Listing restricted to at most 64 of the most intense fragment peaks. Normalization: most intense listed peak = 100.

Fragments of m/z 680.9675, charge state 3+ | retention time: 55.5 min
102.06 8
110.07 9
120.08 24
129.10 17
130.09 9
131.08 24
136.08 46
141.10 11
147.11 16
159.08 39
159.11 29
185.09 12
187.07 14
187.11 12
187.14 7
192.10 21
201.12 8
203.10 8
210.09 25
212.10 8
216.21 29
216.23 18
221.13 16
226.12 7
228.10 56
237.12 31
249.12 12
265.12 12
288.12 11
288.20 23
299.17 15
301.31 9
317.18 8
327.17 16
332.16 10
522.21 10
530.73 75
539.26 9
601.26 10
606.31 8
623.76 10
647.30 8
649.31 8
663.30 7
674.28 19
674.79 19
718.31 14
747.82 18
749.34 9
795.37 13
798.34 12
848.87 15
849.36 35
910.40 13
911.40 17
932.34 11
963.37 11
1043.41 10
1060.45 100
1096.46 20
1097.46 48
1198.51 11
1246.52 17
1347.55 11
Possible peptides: not identified

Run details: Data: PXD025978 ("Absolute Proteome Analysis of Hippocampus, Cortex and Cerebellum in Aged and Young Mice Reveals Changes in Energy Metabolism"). The specimen is from Mus musculus. Protein digestion was performed with trypsin. MS2 spectra: HCD, acquired on Q Exactive HF.